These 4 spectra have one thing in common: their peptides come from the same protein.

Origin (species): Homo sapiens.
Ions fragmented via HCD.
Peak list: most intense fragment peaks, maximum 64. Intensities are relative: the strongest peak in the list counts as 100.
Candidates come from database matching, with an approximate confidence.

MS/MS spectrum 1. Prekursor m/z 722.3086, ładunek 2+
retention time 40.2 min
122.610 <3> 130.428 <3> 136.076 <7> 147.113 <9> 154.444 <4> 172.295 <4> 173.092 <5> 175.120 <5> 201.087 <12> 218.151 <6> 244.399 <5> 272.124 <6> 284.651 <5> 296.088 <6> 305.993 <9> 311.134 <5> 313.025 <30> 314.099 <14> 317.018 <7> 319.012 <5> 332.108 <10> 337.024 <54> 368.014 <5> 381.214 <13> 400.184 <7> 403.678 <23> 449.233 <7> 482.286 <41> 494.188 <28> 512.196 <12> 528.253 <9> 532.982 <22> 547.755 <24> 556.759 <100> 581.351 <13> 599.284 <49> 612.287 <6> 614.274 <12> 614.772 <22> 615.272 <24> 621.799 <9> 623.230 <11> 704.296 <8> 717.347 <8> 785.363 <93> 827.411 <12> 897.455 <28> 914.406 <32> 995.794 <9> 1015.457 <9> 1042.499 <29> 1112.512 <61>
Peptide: ESDPTEWAM(+15.99)YAK, probability 99%
Fragment assignments:
136.076 imm Y
147.113 y1
218.151 y2
314.099 b3-18
332.108 b3
381.214 y3
512.196 b5-18
528.253 y4
547.755 y9-18^2+
556.759 y9^2+
599.284 y5
614.274 y10^2+
785.363 y6
914.406 y7
1015.457 y8
1112.512 y9

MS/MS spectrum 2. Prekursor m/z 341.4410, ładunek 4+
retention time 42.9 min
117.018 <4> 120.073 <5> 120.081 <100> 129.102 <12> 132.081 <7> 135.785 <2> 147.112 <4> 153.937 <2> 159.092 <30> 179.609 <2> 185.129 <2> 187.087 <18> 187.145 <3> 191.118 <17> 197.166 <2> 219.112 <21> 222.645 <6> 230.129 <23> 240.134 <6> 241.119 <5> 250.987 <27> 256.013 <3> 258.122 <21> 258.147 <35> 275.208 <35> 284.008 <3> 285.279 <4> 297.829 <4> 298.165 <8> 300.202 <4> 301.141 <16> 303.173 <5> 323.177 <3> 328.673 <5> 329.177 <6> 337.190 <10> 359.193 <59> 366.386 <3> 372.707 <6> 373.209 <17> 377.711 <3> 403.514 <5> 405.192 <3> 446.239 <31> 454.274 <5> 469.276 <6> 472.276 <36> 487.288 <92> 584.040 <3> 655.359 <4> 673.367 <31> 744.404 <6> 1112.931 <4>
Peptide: KETLFAWPDKK, probability 99%
Fragment assignments:
120.081 imm F
129.102 y1-18
147.112 y1
159.092 imm W
191.118 internal FA-28
219.112 internal FA
230.129 internal AW-28
240.134 b2-18
241.119 b2-17
258.122 internal AW
258.147 b2
275.208 y2
297.829 y7^3+
328.673 y5-17^2+
337.190 y5^2+
359.193 b3
372.707 y6^2+
373.209 y3-17
405.192 internal FAW
446.239 y7^2+
469.276 y4-18
472.276 b4
487.288 y4
655.359 y5-18
673.367 y5
744.404 y6

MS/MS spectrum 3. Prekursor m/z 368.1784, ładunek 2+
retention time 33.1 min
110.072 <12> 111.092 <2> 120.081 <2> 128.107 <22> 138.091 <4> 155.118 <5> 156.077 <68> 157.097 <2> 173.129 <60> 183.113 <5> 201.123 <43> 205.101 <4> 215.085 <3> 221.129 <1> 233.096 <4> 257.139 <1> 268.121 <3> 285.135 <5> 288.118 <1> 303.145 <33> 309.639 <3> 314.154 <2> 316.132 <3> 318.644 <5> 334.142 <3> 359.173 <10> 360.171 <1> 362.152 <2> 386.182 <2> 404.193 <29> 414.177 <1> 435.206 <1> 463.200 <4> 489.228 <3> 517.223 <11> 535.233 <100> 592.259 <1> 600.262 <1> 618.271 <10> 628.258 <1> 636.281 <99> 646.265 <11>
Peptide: VTMTFH, probability 99%
Fragment assignments:
110.072 imm H
120.081 imm F
156.077 y1
173.129 a2
183.113 b2-18
201.123 b2
205.101 internal TM-28
215.085 internal TM-18
233.096 internal TM
268.121 y4^2+
285.135 y2-18
303.145 y2
309.639 y5-18^2+
314.154 b3-18
316.132 internal TMT-18
318.644 y5^2+
334.142 internal TMT
359.173 precursor-18^2+
386.182 y3-18
404.193 y3
517.223 y4-18
535.233 y4
618.271 y5-18
636.281 y5

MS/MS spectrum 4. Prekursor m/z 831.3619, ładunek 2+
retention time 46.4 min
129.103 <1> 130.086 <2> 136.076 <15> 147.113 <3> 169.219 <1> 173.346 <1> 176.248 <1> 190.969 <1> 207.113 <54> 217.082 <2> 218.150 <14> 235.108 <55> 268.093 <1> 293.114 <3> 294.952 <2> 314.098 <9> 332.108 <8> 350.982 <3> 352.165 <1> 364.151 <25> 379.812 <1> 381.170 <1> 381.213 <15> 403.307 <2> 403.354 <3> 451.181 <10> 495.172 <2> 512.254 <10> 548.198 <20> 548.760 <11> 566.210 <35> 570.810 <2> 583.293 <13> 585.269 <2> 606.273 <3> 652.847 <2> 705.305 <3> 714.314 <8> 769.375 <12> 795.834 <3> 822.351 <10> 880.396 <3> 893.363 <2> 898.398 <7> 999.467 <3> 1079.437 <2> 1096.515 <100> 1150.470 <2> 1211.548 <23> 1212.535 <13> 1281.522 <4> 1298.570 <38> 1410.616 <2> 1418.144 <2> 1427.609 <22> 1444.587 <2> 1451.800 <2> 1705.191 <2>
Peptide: AYESDPTEWAMYAK, probability 99%
Fragment assignments:
129.103 y1-18
130.086 y1-17
136.076 imm Y
147.113 y1
207.113 a2
217.082 internal ES
218.150 y2
235.108 b2
293.114 internal YE
314.098 internal ESD-18
332.108 internal ESD
364.151 b3
381.213 y3
451.181 b4
495.172 internal YESD
512.254 y4
548.198 b5-18
548.760 y9^2+
566.210 b5
583.293 y5
585.269 internal PTEWA
606.273 y10^2+
705.305 y12-18^2+
714.314 y12^2+
769.375 y6
795.834 y13^2+
822.351 precursor-18^2+
880.396 y7-18
893.363 b8
999.467 y8
1079.437 b9
1096.515 y9
1150.470 b10
1211.548 y10
1281.522 b11
1298.570 y11
1427.609 y12
1444.587 b12

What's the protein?
Cysteine dioxygenase type 1 (CDO1, Q16878).

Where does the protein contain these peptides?
AYESDPTEWAMYAK (39-52), ESDPTEWAMYAK (41-52), KETLFAWPDKK (103-113), VTMTFH (177-182).

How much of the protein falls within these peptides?
Sequence coverage: 31/200 residues, 16%.